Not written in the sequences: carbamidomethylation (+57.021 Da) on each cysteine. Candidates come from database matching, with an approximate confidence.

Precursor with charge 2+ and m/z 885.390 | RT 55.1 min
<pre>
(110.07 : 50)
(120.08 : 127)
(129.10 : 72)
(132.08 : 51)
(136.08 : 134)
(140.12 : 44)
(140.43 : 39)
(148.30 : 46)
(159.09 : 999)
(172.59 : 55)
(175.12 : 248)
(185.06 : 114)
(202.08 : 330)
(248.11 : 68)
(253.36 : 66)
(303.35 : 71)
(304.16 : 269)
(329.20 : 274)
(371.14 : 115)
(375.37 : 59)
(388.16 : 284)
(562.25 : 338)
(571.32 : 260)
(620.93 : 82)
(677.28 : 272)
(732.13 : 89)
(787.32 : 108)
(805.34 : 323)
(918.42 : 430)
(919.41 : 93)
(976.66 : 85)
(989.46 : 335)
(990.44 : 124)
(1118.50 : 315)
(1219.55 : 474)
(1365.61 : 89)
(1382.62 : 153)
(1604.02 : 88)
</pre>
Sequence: SNWYTEALQDEEER
Assignment confidence: 0.99
Mods: none; Chemical formula: C75H108N20O30; Calculated monoisotopic mass: 1768.7540 Da; Taxon: Homo sapiens; Neutral mass: 1768.765 Da
Interpreted peaks: imm(Y) (136.08), imm(W) (159.09), y1 (175.12), b2-NH3 (185.06), b2 (202.08), y2 (304.16), b3-NH3 (371.14), b3 (388.16), y4 (562.25), y5 (677.28), y6-H2O (787.32), y6 (805.34), y7 (918.42), y8 (989.46), y9 (1118.50), y10 (1219.55), y11-NH3 (1365.61), y11 (1382.62)

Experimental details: Sample: Homo sapiens. Fragmentation technique: HCD.